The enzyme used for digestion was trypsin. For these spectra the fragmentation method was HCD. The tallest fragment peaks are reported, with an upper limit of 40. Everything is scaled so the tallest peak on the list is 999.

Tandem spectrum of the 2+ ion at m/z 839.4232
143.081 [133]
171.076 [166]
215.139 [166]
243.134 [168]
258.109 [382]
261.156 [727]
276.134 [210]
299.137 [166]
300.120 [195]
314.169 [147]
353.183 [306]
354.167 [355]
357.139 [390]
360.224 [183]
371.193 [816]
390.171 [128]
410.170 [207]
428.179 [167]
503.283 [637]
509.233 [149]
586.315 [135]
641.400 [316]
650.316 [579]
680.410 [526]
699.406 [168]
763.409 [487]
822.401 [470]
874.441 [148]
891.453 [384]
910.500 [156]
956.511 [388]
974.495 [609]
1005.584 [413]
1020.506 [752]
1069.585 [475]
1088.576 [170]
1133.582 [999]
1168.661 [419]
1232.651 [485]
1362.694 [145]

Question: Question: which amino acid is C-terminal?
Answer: Lysine (K).

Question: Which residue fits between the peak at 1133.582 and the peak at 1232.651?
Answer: Measured gap 99.069 versus residue mass 99.068: a match to valine (V).

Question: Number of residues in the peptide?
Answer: Residue count: 15.

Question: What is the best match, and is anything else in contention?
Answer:
1. GASTEVLEQIM(+15.99)ELNK (0.99)

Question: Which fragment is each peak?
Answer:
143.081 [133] ?
171.076 [166] ?
215.139 [166] ?
243.134 [168] ?
258.109 [382] ?
261.156 [727] y2
276.134 [210] ?
299.137 [166] b4-H2O
300.120 [195] ?
314.169 [147] ?
353.183 [306] internal LEQ-H2O
354.167 [355] ?
357.139 [390] ?
360.224 [183] ?
371.193 [816] internal LEQ
390.171 [128] internal IM(+15.99)E
410.170 [207] ?
428.179 [167] b5-H2O
503.283 [637] y4
509.233 [149] ?
586.315 [135] y5-CH4SO
641.400 [316] ?
650.316 [579] y5
680.410 [526] ?
699.406 [168] y6-CH4SO
763.409 [487] y6
822.401 [470] ?
874.441 [148] y7-NH3
891.453 [384] y7
910.500 [156] ?
956.511 [388] ?
974.495 [609] ?
1005.584 [413] ?
1020.506 [752] y8
1069.585 [475] y9-CH4SO
1088.576 [170] ?
1133.582 [999] y9
1168.661 [419] y10-CH4SO
1232.651 [485] y10
1362.694 [145] ?

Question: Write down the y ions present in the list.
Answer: y2, y4, y5, y6, y7, y8, y9 and y10.